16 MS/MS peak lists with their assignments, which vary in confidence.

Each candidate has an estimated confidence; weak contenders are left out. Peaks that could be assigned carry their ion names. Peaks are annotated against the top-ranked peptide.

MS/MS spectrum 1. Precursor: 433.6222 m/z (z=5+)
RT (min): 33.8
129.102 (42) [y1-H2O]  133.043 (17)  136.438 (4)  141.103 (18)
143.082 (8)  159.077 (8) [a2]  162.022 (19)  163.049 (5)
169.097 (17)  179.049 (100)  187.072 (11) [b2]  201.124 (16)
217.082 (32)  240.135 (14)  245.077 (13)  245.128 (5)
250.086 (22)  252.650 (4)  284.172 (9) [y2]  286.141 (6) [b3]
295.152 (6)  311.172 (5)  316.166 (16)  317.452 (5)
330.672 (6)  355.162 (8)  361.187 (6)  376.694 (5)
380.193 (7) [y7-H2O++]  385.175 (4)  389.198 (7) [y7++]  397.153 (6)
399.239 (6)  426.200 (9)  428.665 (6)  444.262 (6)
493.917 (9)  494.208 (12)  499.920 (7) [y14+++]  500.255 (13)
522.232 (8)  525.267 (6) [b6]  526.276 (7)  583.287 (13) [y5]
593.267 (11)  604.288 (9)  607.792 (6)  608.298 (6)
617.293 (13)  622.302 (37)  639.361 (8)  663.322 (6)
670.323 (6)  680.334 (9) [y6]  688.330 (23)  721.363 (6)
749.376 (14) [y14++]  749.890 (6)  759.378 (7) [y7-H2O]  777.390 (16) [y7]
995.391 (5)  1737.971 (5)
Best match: DAVPAAAAPATDHAKPPPSDHK [high]
Molecular formula: C94H146N28O31
Monoisotopic mass: 2163.0709 Da
Share of listed intensity explained: 22%
Organism: Trichoplusia ni
Order not fixed by the main ion series: D1-A2, P4-A6, P9-K15, P18-D20, H21-K22

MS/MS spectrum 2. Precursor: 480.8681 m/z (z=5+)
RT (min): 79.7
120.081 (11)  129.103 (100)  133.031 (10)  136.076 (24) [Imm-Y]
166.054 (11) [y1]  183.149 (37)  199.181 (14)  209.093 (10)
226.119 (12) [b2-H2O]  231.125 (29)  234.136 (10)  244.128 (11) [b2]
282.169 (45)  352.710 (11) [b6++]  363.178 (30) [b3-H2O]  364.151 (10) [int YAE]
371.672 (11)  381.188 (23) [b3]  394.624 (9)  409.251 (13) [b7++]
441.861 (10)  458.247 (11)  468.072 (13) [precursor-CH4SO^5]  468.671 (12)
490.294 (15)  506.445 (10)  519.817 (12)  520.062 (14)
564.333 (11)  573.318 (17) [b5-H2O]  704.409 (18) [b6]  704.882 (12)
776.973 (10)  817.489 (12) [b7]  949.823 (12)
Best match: DKHPIIILKDVKYAELRAMM[Oxidation] [moderate] or DKHPIIILKDVKYAELRAM[Oxidation]M [very low]
The fragments leave the site open.
Organism: Trichoplusia ni

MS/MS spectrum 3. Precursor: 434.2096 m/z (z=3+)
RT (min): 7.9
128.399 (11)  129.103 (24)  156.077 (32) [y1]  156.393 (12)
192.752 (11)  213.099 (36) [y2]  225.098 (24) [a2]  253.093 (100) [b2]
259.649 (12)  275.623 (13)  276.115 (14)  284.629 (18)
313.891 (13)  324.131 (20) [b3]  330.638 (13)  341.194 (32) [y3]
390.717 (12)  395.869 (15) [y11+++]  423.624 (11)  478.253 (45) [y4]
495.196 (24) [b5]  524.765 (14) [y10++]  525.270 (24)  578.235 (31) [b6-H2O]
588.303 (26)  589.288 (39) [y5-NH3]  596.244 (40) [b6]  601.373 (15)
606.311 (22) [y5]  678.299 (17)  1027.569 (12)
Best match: DHAGNTVQHKGH [very high]
Molecular formula: C53H81N21O18
Monoisotopic mass: 1299.6068 Da
Share of listed intensity explained: 65%
Organism: Trichoplusia ni
Order not fixed by the main ion series: G4-N5

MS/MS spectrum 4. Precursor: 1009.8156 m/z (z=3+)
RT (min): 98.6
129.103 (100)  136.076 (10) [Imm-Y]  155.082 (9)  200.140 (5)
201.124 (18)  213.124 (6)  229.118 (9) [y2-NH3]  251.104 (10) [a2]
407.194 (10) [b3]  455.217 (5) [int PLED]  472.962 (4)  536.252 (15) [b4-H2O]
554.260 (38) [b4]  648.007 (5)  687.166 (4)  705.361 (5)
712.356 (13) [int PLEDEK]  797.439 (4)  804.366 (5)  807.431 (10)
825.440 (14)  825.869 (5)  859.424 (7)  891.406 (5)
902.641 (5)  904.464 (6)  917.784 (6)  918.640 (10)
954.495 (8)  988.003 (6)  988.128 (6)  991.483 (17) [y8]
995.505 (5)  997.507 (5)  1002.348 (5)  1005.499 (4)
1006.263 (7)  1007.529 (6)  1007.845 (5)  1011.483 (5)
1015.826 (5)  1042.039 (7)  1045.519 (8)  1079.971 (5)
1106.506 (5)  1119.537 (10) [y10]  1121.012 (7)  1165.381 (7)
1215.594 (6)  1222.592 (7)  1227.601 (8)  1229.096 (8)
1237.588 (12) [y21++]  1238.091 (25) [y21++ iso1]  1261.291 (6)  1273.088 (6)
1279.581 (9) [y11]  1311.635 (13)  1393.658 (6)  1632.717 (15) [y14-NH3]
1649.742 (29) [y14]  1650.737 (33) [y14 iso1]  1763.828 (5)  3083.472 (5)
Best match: DYKFPLEDEKIPC[Carbamidomethyl]LC[Carbamidomethyl]GAPQC[Carbamidomethyl]RGFLN [high]
Molecular formula: C133H203N35O40S3
Monoisotopic mass: 3026.4089 Da
Share of listed intensity explained: 39%
Organism: Trichoplusia ni
Order not fixed by the main ion series: D1-K3, P5-I11, P12-L14, G16-A17, P18-N25

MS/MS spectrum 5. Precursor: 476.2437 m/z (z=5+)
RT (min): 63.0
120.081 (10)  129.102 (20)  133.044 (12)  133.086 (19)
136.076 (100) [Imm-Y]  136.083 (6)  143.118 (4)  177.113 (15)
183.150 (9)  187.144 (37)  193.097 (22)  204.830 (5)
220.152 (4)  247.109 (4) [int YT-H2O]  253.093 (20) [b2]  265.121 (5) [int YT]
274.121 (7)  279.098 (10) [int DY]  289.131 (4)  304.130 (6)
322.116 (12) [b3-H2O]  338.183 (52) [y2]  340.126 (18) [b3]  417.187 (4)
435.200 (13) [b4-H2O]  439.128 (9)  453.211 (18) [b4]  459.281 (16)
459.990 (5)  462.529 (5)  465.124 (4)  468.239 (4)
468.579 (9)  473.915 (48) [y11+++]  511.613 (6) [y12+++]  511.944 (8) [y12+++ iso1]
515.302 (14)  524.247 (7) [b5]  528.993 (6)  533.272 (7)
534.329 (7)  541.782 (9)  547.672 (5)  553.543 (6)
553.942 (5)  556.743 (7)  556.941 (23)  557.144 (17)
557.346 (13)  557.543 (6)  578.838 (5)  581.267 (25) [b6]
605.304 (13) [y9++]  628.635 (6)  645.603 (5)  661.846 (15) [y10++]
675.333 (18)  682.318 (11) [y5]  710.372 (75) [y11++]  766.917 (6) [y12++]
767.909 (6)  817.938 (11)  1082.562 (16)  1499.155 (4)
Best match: DHSLAGYTLPLQRKDTQDYR [very high]
Molecular formula: C103H161N31O34
Monoisotopic mass: 2376.1822 Da
Share of listed intensity explained: 52%
Organism: Trichoplusia ni
Order not fixed by the main ion series: D1-H2, Y7-T8, Q12-D15, T16-D18, Y19-R20

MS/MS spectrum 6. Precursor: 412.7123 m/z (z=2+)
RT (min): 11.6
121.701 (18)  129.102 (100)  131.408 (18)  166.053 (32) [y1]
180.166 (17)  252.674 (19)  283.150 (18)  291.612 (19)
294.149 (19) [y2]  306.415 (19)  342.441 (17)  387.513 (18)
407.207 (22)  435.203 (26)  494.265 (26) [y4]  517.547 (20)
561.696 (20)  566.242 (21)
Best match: DSKSIKM[Oxidation] [very high]
Molecular formula: C33H61N9O13S
Monoisotopic mass: 823.4110 Da
Share of listed intensity explained: 17%
Organism: Trichoplusia ni
Order not fixed by the main ion series: D1-K3, S4-I5

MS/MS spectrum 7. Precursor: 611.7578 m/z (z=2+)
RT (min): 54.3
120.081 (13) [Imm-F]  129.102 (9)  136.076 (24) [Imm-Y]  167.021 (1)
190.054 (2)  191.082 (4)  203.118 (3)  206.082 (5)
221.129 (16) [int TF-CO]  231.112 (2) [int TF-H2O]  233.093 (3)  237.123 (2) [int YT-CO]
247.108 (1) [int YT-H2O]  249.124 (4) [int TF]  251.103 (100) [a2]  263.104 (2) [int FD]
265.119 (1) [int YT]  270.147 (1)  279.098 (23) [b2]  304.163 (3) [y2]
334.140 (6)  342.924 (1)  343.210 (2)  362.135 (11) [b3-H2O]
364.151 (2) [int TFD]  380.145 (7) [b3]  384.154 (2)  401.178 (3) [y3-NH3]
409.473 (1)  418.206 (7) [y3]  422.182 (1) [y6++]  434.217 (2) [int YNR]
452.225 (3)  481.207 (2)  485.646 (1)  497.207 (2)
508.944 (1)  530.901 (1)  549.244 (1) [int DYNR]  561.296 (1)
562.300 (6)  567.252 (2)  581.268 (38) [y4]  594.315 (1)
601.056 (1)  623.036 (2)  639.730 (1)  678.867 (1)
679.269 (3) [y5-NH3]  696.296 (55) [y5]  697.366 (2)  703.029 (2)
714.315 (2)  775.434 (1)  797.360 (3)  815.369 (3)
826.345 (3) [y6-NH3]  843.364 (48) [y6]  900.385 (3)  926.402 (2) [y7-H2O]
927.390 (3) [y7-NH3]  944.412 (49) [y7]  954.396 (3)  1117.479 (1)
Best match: DYTFDYNRE [very high]
Molecular formula: C54H71N13O20
Monoisotopic mass: 1221.4938 Da
Share of listed intensity explained: 83%
Organism: Trichoplusia ni
Order not fixed by the main ion series: D1-Y2, R8-E9

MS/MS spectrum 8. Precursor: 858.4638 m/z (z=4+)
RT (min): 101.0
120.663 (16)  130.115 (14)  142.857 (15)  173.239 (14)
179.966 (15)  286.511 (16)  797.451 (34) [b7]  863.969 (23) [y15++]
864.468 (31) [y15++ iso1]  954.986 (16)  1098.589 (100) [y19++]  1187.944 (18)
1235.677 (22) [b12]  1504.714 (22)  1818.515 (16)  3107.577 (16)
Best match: DERLAIVPGQGVPC[Carbamidomethyl]VIFSTIPYSKTVRNARS [low]

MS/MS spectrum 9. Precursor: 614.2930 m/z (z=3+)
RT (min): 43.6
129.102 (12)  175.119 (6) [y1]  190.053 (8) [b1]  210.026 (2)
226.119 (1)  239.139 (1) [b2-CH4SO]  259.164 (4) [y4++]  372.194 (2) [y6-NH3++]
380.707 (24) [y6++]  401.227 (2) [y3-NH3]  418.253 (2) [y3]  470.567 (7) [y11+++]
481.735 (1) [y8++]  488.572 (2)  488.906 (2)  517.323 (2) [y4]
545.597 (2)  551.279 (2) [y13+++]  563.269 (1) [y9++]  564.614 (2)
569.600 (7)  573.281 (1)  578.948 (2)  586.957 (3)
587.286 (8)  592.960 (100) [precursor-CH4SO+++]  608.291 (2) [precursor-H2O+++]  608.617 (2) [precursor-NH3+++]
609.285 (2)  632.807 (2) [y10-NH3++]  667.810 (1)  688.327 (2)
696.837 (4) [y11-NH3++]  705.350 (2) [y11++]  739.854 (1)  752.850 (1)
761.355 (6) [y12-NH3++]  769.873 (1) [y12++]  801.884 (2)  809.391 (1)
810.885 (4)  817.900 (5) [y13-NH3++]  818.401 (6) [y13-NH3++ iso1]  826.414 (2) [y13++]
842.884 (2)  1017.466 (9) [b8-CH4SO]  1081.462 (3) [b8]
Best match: [Acetyl]-M[Oxidation]LEQRYSDNEVSRR [very high]
Molecular formula: C74H121N25O28S
Monoisotopic mass: 1839.8534 Da
Share of listed intensity explained: 77%
Organism: Trichoplusia ni
Order not fixed by the main ion series: Q4-R5, S7-D8, N9-E10, S12-R13

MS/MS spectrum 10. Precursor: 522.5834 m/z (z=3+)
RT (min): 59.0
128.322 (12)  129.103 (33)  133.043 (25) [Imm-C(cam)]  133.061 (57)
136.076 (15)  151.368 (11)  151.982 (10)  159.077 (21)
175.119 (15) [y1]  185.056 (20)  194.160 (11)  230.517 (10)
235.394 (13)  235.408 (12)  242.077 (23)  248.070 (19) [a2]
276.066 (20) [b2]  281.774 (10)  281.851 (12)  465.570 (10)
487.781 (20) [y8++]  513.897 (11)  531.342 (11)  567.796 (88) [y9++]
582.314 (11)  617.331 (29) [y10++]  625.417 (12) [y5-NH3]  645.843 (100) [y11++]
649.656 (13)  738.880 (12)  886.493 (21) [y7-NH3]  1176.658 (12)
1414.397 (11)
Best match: DC[Carbamidomethyl]GVC[Carbamidomethyl]ATC[Carbamidomethyl]VVRLR [high]
Molecular formula: C61H108N22O20S3
Monoisotopic mass: 1564.7272 Da
Share of listed intensity explained: 49%
Organism: Trichoplusia ni
Order not fixed by the main ion series: D1-C2, A6-L12

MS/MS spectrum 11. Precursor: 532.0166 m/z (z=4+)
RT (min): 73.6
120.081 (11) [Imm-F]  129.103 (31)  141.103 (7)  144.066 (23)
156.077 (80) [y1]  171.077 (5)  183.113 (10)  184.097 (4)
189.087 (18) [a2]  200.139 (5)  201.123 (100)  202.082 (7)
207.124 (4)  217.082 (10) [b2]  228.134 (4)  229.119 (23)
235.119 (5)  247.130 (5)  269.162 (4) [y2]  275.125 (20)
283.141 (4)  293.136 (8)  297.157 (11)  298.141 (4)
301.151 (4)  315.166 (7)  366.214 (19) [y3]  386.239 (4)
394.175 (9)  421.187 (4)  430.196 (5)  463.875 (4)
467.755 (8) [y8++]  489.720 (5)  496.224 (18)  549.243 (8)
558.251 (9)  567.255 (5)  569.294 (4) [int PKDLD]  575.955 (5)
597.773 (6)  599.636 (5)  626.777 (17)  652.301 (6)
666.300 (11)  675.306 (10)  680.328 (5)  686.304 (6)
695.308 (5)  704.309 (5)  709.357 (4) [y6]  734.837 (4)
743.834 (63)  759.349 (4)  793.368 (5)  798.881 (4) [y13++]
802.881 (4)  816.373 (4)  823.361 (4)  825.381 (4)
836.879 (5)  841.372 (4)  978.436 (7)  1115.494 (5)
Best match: DTLAKQEFEEPKDLDPLH [high]
Molecular formula: C94H145N23O33
Monoisotopic mass: 2124.0375 Da
Share of listed intensity explained: 23%
Organism: Trichoplusia ni
Order not fixed by the main ion series: D1-T2, L3-K5, Q6-E10, P11-K12, D13-D15

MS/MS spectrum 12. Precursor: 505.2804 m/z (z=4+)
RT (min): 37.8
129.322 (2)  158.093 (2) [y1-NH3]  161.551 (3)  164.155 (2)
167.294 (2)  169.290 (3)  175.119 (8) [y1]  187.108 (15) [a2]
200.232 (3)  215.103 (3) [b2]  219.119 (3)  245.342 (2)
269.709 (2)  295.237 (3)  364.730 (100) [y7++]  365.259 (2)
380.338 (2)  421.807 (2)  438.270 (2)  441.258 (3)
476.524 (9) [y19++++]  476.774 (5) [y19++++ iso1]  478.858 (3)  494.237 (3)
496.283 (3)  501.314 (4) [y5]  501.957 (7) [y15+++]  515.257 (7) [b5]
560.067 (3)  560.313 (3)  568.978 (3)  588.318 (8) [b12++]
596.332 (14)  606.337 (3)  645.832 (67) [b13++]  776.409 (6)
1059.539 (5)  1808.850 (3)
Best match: DVSGRPPPARAADARAAALR [high]
Molecular formula: C84H144N32O26
Monoisotopic mass: 2017.0930 Da
Share of listed intensity explained: 73%
Organism: Trichoplusia ni
Order not fixed by the main ion series: S3-R5, P6-A12, A14-R15, A16-L19

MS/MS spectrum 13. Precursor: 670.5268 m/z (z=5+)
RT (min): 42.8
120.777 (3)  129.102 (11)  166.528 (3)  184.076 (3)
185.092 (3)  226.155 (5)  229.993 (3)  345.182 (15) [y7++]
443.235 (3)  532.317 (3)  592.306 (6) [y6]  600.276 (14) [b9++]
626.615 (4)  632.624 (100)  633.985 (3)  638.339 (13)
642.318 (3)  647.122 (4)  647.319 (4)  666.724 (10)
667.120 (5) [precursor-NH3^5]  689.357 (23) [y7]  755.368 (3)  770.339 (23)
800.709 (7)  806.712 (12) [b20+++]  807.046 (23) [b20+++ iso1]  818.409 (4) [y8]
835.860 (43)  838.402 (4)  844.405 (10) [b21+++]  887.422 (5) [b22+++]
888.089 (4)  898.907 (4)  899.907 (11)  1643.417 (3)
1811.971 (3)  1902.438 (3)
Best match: DSYDYKDRRNESDKKSIESTIEPSSRTAA [low]

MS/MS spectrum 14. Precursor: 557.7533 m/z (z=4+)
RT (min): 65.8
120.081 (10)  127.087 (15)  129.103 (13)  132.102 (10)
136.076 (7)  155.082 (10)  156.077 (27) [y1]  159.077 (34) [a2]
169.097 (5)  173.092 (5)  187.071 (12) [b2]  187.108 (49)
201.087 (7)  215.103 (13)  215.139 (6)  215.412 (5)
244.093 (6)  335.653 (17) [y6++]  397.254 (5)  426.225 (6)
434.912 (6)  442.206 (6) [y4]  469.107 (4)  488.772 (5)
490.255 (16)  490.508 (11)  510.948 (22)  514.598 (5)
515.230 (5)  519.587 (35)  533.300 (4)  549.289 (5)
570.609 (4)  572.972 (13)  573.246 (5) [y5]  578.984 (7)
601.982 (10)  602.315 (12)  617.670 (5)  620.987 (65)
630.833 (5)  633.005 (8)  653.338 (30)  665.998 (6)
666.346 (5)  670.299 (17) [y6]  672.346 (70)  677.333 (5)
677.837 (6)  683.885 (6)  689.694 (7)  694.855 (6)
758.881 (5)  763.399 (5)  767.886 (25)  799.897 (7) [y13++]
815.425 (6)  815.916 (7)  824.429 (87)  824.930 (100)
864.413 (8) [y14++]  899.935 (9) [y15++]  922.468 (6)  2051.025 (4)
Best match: DANEAESWIREKEPMANTH [high]
Molecular formula: C93H142N28O34S
Monoisotopic mass: 2226.9964 Da
Share of listed intensity explained: 15%
Organism: Trichoplusia ni
Order not fixed by the main ion series: D1-A2, N3-E4, S7-E13, A16-T18

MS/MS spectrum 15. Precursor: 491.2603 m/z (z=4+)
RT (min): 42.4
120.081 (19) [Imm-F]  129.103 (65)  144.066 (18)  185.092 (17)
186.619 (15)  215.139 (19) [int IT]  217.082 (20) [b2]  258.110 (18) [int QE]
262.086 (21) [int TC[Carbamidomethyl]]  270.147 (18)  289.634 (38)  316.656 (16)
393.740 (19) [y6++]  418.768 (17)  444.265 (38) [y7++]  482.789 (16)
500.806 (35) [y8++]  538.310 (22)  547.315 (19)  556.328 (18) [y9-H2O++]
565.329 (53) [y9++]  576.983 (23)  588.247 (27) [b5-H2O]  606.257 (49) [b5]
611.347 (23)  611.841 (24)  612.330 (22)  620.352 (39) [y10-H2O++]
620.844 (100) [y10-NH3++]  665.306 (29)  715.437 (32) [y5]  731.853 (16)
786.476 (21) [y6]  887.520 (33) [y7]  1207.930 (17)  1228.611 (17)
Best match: DTKTC[Carbamidomethyl]VQEITAHRKKF [high]
Molecular formula: C84H140N26O26S
Monoisotopic mass: 1961.0153 Da
Share of listed intensity explained: 57%
Organism: Trichoplusia ni
Order not fixed by the main ion series: D1-T2, K3-C5, V6-Q7, H12-F16

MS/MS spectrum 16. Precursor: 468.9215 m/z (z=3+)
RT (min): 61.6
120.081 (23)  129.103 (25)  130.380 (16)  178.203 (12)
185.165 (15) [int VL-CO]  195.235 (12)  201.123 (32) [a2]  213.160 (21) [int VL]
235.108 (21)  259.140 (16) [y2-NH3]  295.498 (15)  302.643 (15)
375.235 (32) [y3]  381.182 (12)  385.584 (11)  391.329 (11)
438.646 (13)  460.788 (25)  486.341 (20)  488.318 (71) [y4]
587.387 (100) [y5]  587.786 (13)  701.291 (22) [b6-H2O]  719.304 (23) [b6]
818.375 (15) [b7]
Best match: DIKDC[Carbamidomethyl]SVVLVRT [high]
Molecular formula: C59H105N17O20S
Monoisotopic mass: 1403.7443 Da
Share of listed intensity explained: 59%
Organism: Trichoplusia ni
Order not fixed by the main ion series: D1-S6, V10-T12

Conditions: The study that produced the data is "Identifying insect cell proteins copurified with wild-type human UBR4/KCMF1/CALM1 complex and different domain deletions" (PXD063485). Organism(s): Trichoplusia ni. The sample: strain: High Five cells; material: purified recombinant human UBR4/KCMF1/CALM1 complex with copurified insect proteins; extract: HisTrap affinity and size-exclusion purification. Proteins were cut into peptides with Asp-N. These are HCD spectra acquired on Orbitrap Exploris 480.